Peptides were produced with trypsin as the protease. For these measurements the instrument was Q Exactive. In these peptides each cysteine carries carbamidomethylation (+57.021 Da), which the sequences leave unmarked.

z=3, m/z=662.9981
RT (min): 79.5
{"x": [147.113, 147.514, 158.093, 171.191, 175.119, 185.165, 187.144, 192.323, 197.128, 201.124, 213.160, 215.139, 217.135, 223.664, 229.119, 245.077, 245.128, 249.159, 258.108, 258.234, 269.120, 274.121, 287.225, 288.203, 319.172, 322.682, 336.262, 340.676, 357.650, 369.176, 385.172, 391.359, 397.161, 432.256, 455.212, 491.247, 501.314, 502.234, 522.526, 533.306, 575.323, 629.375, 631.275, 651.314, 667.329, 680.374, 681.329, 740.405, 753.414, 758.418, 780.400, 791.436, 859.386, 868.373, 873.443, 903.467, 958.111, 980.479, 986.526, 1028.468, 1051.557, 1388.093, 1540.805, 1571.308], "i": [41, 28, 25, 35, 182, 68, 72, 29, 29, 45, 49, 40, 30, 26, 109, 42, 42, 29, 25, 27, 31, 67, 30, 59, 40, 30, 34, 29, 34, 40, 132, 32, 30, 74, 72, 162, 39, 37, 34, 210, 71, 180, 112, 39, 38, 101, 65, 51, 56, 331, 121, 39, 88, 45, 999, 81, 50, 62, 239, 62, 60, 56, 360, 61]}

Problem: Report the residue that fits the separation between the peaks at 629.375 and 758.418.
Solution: Gap: 129.043 | Match: glutamate (E) | Residue mass: 129.043

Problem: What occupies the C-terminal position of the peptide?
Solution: Arginine, i.e. R.

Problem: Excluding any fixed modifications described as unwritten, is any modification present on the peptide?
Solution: Negative.

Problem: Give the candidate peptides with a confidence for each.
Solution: CLLDEIDAALDEQNVIR
Certainty: 0.99

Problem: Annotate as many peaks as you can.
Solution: y7 at 873.443 | y6 at 758.418 | y8 at 986.526 | y1 at 175.119 | y5 at 629.375 | b5 at 631.275 | internal LD at 229.119 | b7 at 859.386 | internal VI-CO at 185.165 | b2 at 274.121 | y2 at 288.203 | y6-H2O at 740.405 | internal VI at 213.160 | internal LD-CO at 201.124 | internal DE at 245.077 | y4 at 501.314 | b4 at 502.234 | y1-NH3 at 158.093 | internal EQ at 258.108

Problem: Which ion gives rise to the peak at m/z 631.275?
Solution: Ion b5 is the peak at m/z 631.275: the first 5 residues (CLLDE), charge 1+.